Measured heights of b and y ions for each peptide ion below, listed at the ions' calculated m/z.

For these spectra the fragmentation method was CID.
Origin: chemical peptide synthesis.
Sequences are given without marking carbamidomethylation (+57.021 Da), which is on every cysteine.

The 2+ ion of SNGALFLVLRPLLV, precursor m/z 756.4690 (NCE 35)
1394.852 / 1 (b13)
1310.856 / 1 (y12)
1281.768 / 3 (b12)
1253.834 / 2 (y11)
1182.797 / 14 (y10)
1168.684 / 1 (b11)
1071.631 / 29 (b10)
1069.713 / 62 (y9)
922.645 / 70 (y8)
915.530 / 5 (b9)
809.561 / 64 (y7)
802.446 / 3 (b8)
710.492 / 85 (y6)
703.377 / 2 (b7)
697.930 / 20 (b13^2)
641.388 / 7 (b12^2)
627.421 / 2 (y11^2)
597.408 / 100 (y5)
590.293 / 2 (b6)
584.846 / 4 (b11^2)
535.360 / 1 (y9^2)
443.225 / 2 (b5)
441.307 / 95 (y4)
405.284 / 1 (y7^2)
344.254 / 2 (y3)
330.141 / 1 (b4)
259.104 / 1 (b3)
231.170 / 4 (y2)

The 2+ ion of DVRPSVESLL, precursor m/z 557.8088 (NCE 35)
999.583 / 1 (y9)
983.516 / 12 (b9)
900.515 / 2 (y8)
870.432 / 17 (b8)
783.400 / 9 (b7)
744.414 / 9 (y7)
654.357 / 7 (b6)
647.361 / 1 (y6)
560.329 / 1 (y5)
500.295 / 1 (y9^2)
492.261 / 100 (b9^2)
468.257 / 1 (b4)
461.261 / 5 (y4)
450.761 / 1 (y8^2)
435.719 / 9 (b8^2)
392.203 / 1 (b7^2)
371.204 / 10 (b3)
332.218 / 2 (y3)
278.148 / 1 (b5^2)
245.186 / 3 (y2)
215.103 / 1 (b2)

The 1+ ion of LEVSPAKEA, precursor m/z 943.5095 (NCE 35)
854.462 / 100 (b8)
830.425 / 2 (y8)
725.419 / 29 (b7)
701.383 / 38 (y7)
602.314 / 32 (y6)
597.324 / 14 (b6)
526.287 / 3 (b5)
515.282 / 81 (y5)
429.234 / 3 (b4)
418.230 / 3 (y4)
347.193 / 12 (y3)
342.202 / 1 (b3)

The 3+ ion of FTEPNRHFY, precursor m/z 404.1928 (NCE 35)
882.422 / 1 (b7)
833.405 / 3 (y6)
745.363 / 1 (b6)
736.353 / 1 (y5)
589.262 / 1 (b5)
532.251 / 97 (y8^2)
515.249 / 19 (b8^2)
481.728 / 100 (y7^2)
466.208 / 1 (y3)
441.714 / 19 (b7^2)
417.206 / 45 (y6^2)
378.166 / 3 (b3)
373.185 / 1 (b6^2)
368.680 / 2 (y5^2)
329.150 / 11 (y2)
311.658 / 7 (y4^2)
249.123 / 18 (b2)
233.608 / 1 (y3^2)
182.081 / 20 (y1)

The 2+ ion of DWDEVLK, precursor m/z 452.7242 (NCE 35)
789.414 / 1 (y6)
758.336 / 7 (b6)
645.251 / 5 (b5)
603.335 / 100 (y5)
546.183 / 2 (b4)
488.308 / 7 (y4)
417.140 / 5 (b3)
395.211 / 5 (y6^2)
359.265 / 2 (y3)
302.171 / 31 (y5^2)
302.114 / 31 (b2)
260.197 / 5 (y2)
147.113 / 4 (y1)

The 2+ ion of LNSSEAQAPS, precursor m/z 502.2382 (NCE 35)
890.385 / 1 (y9)
801.374 / 100 (b8)
776.342 / 1 (y8)
730.337 / 58 (b7)
689.310 / 1 (y7)
602.278 / 10 (y6)
531.241 / 17 (b5)
473.235 / 26 (y5)
402.198 / 12 (y4)
315.166 / 1 (b3)
274.140 / 58 (y3)
228.134 / 3 (b2)
203.103 / 94 (y2)

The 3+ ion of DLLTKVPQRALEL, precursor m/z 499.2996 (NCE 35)
1053.641 / 1 (y9)
925.547 / 1 (y8)
895.525 / 1 (b8)
826.478 / 1 (y7)
767.466 / 1 (b7)
729.425 / 1 (y6)
682.898 / 15 (b12^2)
670.413 / 3 (b6)
634.390 / 100 (y11^2)
618.377 / 5 (b11^2)
601.367 / 1 (y5)
577.848 / 36 (y10^2)
571.345 / 1 (b5)
561.835 / 1 (b10^2)
527.324 / 3 (y9^2)
526.317 / 1 (b9^2)
463.277 / 1 (y8^2)
448.266 / 1 (b8^2)
445.266 / 1 (y4)
443.250 / 3 (b4)
413.743 / 11 (y7^2)
384.237 / 1 (b7^2)
374.229 / 1 (y3)
342.202 / 7 (b3)
335.710 / 1 (b6^2)
301.187 / 1 (y5^2)
286.176 / 1 (b5^2)
261.145 / 1 (y2)
229.118 / 20 (b2)

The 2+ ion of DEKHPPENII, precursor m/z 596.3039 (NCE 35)
1076.573 / 1 (y9)
1060.506 / 5 (b9)
947.531 / 17 (y8)
947.422 / 17 (b8)
833.379 / 16 (b7)
819.436 / 15 (y7)
704.336 / 2 (b6)
682.377 / 100 (y6)
607.283 / 4 (b5)
585.324 / 16 (y5)
538.790 / 46 (y9^2)
530.757 / 91 (b9^2)
510.231 / 13 (b4)
488.271 / 3 (y4)
474.269 / 40 (y8^2)
474.215 / 40 (b8^2)
417.193 / 4 (b7^2)
410.222 / 1 (y7^2)
373.172 / 2 (b3)
359.229 / 2 (y3)
304.145 / 1 (b5^2)
245.186 / 8 (y2)
245.077 / 8 (b2)

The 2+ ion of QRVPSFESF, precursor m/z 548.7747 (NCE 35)
968.484 / 1 (y8)
931.463 / 25 (b8)
844.431 / 72 (b7)
812.383 / 11 (y7)
715.389 / 23 (b6)
713.314 / 41 (y6)
616.261 / 2 (y5)
568.320 / 10 (b5)
529.229 / 6 (y4)
481.288 / 3 (b4)
466.235 / 100 (b8^2)
422.719 / 18 (b7^2)
384.235 / 42 (b3)
382.161 / 8 (y3)
358.198 / 2 (b6^2)
285.167 / 10 (b2)
253.118 / 50 (y2)
241.148 / 1 (b4^2)
166.086 / 16 (y1)

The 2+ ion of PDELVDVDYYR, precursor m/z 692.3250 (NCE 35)
1286.590 / 5 (y10)
1209.531 / 2 (b10)
1171.563 / 15 (y9)
1046.468 / 2 (b9)
1042.520 / 20 (y8)
929.436 / 68 (y7)
883.404 / 11 (b8)
830.368 / 100 (y6)
768.377 / 6 (b7)
715.341 / 26 (y5)
669.309 / 19 (b6)
616.273 / 28 (y4)
554.282 / 27 (b5)
521.764 / 1 (y8^2)
501.246 / 19 (y3)
465.222 / 1 (y7^2)
455.214 / 34 (b4)
358.174 / 3 (y5^2)
342.130 / 23 (b3)
338.182 / 4 (y2)
213.087 / 5 (b2)

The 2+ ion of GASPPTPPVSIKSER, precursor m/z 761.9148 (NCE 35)
1394.764 / 1 (y13)
1348.711 / 1 (b14)
1307.732 / 1 (y12)
1219.668 / 1 (b13)
1210.679 / 7 (y11)
1132.636 / 1 (b12)
1113.626 / 2 (y10)
1012.579 / 21 (y9)
1004.541 / 1 (b11)
915.526 / 1 (y8)
891.457 / 1 (b10)
818.473 / 1 (y7)
804.425 / 1 (b9)
733.404 / 1 (y14^2)
719.405 / 2 (y6)
705.357 / 1 (b8)
697.886 / 17 (y13^2)
674.859 / 1 (b14^2)
654.370 / 100 (y12^2)
632.373 / 1 (y5)
608.304 / 1 (b7)
605.843 / 2 (y11^2)
566.822 / 1 (b12^2)
557.317 / 1 (y10^2)
519.289 / 1 (y4)
511.251 / 3 (b6)
506.793 / 4 (y9^2)
458.267 / 1 (y8^2)
410.203 / 1 (b5)
409.740 / 1 (y7^2)
391.194 / 1 (y3)
313.151 / 1 (b4)
304.162 / 1 (y2)

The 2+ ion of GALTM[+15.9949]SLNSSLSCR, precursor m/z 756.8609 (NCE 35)
1384.656 / 2 (y12)
1338.603 / 6 (b13)
1271.572 / 11 (y11)
1178.572 / 15 (b12)
1170.524 / 32 (y10)
1091.540 / 37 (b11)
1023.489 / 72 (y9)
978.456 / 10 (b10)
936.457 / 27 (y8)
891.424 / 21 (b9)
823.373 / 94 (y7)
804.392 / 24 (b8)
728.350 / 19 (y13^2)
709.330 / 74 (y6)
692.832 / 39 (y12^2)
690.349 / 31 (b7)
636.290 / 77 (y11^2)
622.298 / 49 (y5)
585.766 / 9 (y10^2)
577.265 / 10 (b6)
535.266 / 35 (y4)
512.248 / 3 (y9^2)
490.233 / 15 (b5)
422.182 / 100 (y3)
412.190 / 1 (y7^2)
343.198 / 8 (b4)
335.150 / 18 (y2)
242.150 / 2 (b3)

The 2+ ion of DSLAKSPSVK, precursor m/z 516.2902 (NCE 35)
916.546 / 1 (y9)
885.468 / 20 (b9)
829.514 / 8 (y8)
786.399 / 6 (b8)
716.430 / 70 (y7)
699.367 / 4 (b7)
645.393 / 56 (y6)
602.314 / 8 (b6)
458.777 / 100 (y9^2)
443.237 / 1 (b9^2)
430.266 / 16 (y4)
415.261 / 47 (y8^2)
393.703 / 1 (b8^2)
387.187 / 22 (b4)
358.719 / 11 (y7^2)
350.187 / 1 (b7^2)
333.213 / 5 (y3)
323.200 / 3 (y6^2)
316.150 / 22 (b3)
259.153 / 1 (y5^2)
246.181 / 5 (y2)
203.066 / 6 (b2)
147.113 / 1 (y1)

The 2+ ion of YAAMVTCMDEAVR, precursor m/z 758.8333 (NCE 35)
1353.596 / 3 (y12)
1342.548 / 13 (b12)
1282.559 / 11 (y11)
1211.522 / 12 (y10)
1172.442 / 21 (b10)
1080.481 / 44 (y9)
1043.400 / 12 (b9)
981.413 / 100 (y8)
928.373 / 4 (b8)
880.365 / 30 (y7)
797.332 / 8 (b7)
720.334 / 31 (y6)
677.302 / 20 (y12^2)
641.783 / 27 (y11^2)
637.301 / 17 (b6)
606.265 / 8 (y10^2)
589.294 / 7 (y5)
540.744 / 10 (y9^2)
536.254 / 26 (b5)
491.210 / 8 (y8^2)
474.267 / 15 (y4)
437.185 / 12 (b4)
360.671 / 4 (y6^2)
345.224 / 16 (y3)
306.145 / 10 (b3)
274.187 / 5 (y2)
235.108 / 9 (b2)